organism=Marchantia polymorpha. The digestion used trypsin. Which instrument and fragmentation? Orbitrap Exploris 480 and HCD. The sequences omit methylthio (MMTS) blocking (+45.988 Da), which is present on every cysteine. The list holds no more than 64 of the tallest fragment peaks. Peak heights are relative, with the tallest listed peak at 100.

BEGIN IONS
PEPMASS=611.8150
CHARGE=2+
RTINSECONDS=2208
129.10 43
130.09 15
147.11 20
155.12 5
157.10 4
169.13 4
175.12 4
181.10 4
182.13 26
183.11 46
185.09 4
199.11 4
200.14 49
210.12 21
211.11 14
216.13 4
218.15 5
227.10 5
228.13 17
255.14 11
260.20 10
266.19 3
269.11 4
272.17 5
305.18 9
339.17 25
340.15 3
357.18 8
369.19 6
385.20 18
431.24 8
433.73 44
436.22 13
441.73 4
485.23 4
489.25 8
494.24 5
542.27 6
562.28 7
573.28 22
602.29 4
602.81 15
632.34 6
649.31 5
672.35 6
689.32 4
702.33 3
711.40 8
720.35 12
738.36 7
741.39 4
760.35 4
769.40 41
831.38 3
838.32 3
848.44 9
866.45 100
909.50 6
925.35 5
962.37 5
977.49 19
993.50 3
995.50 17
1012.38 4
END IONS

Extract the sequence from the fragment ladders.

For precursor m/z 611.8150 and charge 2+: neutral mass 1221.615 Da.

y-ion series, C-terminus onward, starting at 19.018 (water plus a proton):
y1 147.11: +128.09 = K
y2 218.15: +71.04 = A
y3 305.18: +87.03 = S
y4 436.22: +131.04 = M
y5 573.28: +137.06 = H
y6 672.35: +99.07 = V
y7 769.40: +97.05 = P
y8 866.45: +97.05 = P
y9 995.50: +129.05 = E
Whole peptide (MH+) minus the last y ion: 227.12 = a mass that would fit A + R, or L/I + N, or Q + V

The b ladder begins at 1.007 (a proton) and is read from the N-terminus:
b2 228.13: +227.12 = a mass that would fit A + R, or L/I + N, or Q + V
b3 357.18: +129.05 = E

Partial sequence: <227.12>EPPVHMSAK.

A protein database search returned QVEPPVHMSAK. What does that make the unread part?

227.12 = QV (calculated 227.127)
Total: 1221.618 Da calculated, 1221.615 Da from the precursor.

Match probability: 99%
Peak identities: y8 = 866.45 | a2 = 200.14 | y8++ = 433.73 | y1-H2O = 129.10 | y7 = 769.40 | b3-H2O = 339.17 | y5 = 573.28 | b2-H2O = 210.12 | y1 = 147.11 | y9-H2O = 977.49 | y7++ = 385.20 | b2 = 228.13 | y9 = 995.50 | prec-H2O++ = 602.81 | y1-NH3 = 130.09 | b2-NH3 = 211.11 | y4 = 436.22 | y3 = 305.18 | y8-H2O = 848.44 | y9-H2O++ = 489.25 | internal PPVH = 431.24 | b3 = 357.18 | internal PPVHM = 562.28 | b6-H2O = 632.34 | y6 = 672.35 | y2 = 218.15 | internal PPVHMS = 649.31 | b9-H2O++ = 494.24 | internal EP = 227.10 | internal EP-CO = 199.11 | internal HM = 269.11 | b3-NH3 = 340.15